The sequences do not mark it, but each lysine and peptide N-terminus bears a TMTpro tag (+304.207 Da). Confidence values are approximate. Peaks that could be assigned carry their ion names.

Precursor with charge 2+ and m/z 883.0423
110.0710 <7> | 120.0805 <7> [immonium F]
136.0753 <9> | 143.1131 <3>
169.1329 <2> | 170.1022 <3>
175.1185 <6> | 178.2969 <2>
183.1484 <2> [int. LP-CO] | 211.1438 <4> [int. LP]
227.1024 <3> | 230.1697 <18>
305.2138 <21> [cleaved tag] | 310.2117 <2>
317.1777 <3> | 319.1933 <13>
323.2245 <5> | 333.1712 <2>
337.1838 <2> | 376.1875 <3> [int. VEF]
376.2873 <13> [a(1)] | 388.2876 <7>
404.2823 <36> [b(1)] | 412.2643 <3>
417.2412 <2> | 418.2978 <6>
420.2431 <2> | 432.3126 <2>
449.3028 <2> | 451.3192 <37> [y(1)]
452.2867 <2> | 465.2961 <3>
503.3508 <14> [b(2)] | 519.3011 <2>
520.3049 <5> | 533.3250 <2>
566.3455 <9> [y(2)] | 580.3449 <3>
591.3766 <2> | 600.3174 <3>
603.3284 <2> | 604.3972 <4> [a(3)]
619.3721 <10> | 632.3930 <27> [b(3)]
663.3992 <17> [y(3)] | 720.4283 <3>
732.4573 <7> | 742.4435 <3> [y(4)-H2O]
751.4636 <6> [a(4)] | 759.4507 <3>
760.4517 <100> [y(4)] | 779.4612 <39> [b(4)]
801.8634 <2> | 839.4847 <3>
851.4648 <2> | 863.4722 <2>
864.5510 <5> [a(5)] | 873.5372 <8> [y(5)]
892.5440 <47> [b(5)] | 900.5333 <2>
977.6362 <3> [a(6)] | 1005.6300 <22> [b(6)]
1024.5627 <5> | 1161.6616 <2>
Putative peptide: VVEFLLPPDK, 0.99
Modifications: only the fixed ones | Chemical formula: C72[13C]14H139N13[15N]4O21 | Theoretical neutral mass: 1764.0683 Da | Mass error: +1.0 ppm | Intensity explained: 72% | Cleavages seen: 9 of 9 | Species: Mus musculus | Precursor neutral mass: 1764.070 Da

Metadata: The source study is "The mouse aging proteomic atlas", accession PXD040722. organism=Mus musculus. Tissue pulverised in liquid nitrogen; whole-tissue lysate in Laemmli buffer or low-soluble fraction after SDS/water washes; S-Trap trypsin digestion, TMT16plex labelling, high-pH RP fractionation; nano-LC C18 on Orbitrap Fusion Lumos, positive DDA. Conditions of this sample: strain: C57BL/6J; genotype: wild type; mixed in run: ages 6, 15, 24 and 30 months. The protein sample was treated with trypsin for digestion. Measurements were performed with Orbitrap Fusion Lumos as the instrument.